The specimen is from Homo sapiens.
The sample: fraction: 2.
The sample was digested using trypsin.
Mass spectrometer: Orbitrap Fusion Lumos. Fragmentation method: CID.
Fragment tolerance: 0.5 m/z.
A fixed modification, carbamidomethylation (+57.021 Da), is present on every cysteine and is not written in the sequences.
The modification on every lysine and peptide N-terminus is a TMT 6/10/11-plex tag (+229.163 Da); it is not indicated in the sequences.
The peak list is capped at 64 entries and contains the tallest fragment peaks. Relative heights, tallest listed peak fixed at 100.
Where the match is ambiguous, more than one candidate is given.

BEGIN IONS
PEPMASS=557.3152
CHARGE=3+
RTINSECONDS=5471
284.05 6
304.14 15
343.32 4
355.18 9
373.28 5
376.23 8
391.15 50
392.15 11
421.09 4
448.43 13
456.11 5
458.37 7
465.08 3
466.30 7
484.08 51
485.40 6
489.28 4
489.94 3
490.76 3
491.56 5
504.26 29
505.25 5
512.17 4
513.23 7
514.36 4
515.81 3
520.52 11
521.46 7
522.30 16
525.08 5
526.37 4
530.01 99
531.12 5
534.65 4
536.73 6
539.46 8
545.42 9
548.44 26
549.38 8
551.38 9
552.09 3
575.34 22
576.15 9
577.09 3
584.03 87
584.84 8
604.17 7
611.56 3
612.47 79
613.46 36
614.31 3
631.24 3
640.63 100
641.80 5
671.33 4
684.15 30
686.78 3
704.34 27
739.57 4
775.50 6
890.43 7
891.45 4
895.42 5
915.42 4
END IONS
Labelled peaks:
y2	304.14
y3	391.15
y4	504.26
y5	575.34
y6	704.34
y7	775.50
y8	890.43
y10(2+)	530.01
b1	343.32
b4	612.47
b7(2+)	448.43
b8(2+)	484.08
b9(2+)	548.44
b10(2+)	584.03
b11(2+)	640.63
b12(2+)	684.15
b9-18(2+)	539.46
a3	485.40
parent-18(3+)	551.38
y3 isotope	392.15
y4 isotope	505.25
y5 isotope	576.15
b4 isotope	613.46
y8 isotope	891.45
Hits:
#1 LIGVPADAEALSER (confidence 0.99)
Mods: only the fixed ones; Molecular formula: C70[13C]4H125N18[15N]O24; Share of listed intensity explained: 77%; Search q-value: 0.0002; Precursor neutral mass: 1668.924 Da